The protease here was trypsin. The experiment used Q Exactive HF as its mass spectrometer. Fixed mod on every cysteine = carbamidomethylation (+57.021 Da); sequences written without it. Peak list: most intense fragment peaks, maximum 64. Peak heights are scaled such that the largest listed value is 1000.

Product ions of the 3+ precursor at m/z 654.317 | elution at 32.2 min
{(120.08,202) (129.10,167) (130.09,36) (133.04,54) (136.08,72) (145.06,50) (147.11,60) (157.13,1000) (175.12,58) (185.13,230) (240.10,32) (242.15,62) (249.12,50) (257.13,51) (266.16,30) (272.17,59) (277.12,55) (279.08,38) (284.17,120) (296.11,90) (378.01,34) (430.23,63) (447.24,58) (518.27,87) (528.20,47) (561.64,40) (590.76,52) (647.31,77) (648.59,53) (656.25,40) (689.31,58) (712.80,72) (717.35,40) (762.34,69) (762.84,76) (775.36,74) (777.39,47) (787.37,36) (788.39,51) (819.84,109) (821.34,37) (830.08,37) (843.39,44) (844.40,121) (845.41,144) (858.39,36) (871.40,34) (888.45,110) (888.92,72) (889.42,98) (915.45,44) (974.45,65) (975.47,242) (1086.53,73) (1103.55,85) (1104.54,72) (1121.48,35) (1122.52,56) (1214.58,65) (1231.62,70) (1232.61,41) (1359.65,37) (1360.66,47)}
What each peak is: 147.11 -> y1 +K; 284.17 -> y2 +H; 447.24 -> y3 +Y; 518.27 -> y4 +A; 647.31 -> y5 +E; 775.36 -> y6 +Q; 888.45 -> y7 +L; 975.47 -> y8 +S; 1103.55 -> y9 +Q; 1231.62 -> y10 +Q; 1359.65 -> y12 +GA; 888.92 -> y17²⁺; 185.13 -> b2 +AI; 242.15 -> b3 +G; 858.39 -> b10; 129.10 -> y1-H2O; 130.09 -> y1-NH3; 1086.53 -> y9-NH3; 1214.58 -> y10-NH3; 157.13 -> a2; 145.06 -> internal GS; 257.13 -> internal QQ; 136.08 -> immonium Y; 889.42 -> y17²⁺+i; 1360.66 -> y12+i
Match: AIGSGSEGAQQSLQEAYHK
Est. probability: 0.99
PTMs: none
Theoretical neutral mass: 1959.9286 Da
Cleavages seen: 13 of 18